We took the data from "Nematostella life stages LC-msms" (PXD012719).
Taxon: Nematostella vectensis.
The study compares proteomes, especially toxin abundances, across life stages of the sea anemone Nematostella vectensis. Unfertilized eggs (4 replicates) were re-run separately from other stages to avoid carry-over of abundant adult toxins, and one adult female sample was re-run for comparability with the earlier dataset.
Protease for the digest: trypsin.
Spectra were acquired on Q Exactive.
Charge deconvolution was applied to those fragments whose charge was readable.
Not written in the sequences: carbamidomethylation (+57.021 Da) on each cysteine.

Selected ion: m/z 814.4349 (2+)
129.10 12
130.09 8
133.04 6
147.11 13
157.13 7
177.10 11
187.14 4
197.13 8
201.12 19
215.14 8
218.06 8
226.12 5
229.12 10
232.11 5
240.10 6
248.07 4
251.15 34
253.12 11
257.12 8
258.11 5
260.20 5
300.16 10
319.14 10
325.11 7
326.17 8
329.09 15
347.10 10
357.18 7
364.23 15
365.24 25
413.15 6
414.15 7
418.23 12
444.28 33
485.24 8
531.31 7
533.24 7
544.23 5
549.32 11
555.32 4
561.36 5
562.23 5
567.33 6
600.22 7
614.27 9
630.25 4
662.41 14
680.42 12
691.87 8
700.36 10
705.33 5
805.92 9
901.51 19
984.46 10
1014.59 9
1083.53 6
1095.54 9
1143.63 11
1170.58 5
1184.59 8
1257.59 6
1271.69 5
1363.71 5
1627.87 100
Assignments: 147.11: y1 +K, 260.20: y2 +I, 444.28: y4 +PS, 901.51: y8, 1014.59: y9 +I, 1143.63: y10 +E, 1271.69: y11 +Q, 229.12: b2 +DL, 357.18: b3 +Q, 485.24: b4 +Q, 614.27: b5 +E, 1184.59: b10, 129.10: y1-H2O, 130.09: y1-NH3, 555.32: y5-NH3, 691.87: y12-NH3^2, 201.12: a2, 805.92: precursor-NH3^2, 1627.87: precursor
Suggested sequence: DLQQEISNKQPSIK [confident, 99%]
Modified residues: none | Chemical formula: C69H118N20O25 | Error: -1.5 ppm | Matched intensity: 43% | Protein: Uncharacterized protein (NEMVEDRAFT_v1g221291, A7T2A8) | Species: Nematostella vectensis | Order not shown by the fragments: D1-L2, S7-Q10, P11-S12